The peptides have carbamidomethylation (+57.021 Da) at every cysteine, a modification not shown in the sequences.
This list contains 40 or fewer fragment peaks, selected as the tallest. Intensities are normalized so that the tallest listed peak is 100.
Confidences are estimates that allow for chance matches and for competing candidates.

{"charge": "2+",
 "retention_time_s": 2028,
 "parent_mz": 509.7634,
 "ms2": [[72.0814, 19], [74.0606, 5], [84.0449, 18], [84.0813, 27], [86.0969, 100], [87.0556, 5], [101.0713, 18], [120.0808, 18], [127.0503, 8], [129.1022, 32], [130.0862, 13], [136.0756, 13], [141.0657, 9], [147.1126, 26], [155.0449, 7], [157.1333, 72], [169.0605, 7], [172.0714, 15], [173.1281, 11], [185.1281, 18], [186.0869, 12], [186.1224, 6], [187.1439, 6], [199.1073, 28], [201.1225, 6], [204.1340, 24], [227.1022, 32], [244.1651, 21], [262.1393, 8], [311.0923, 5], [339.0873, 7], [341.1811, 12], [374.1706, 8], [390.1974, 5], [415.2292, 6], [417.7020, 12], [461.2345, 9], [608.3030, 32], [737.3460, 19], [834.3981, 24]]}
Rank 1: ALPEFAQDK
Assignment confidence: confident
Runners-up: nothing close
Intensity explained: 72%
Taxon: Escherichia coli
Measured neutral mass: 1017.512 Da
Fragment ions: imm(E-H2O) = 84.04, imm(K-NH3) = 84.08, imm(L/I) = 86.10, imm(Q) = 101.07, imm(F) = 120.08, y1-H2O = 129.10, y1-NH3 = 130.09, y1 = 147.11, a2 = 157.13, b2 = 185.13, internal PE-CO = 199.11, internal PE = 227.10, y2 = 262.14, internal PEF = 374.17, y3 = 390.20, y7++ = 417.70, y4 = 461.23, y5 = 608.30, y6 = 737.35, y7 = 834.40

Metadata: Species: Escherichia coli. Proteins were subjected to digestion with trypsin. The measurements were made on Q Exactive.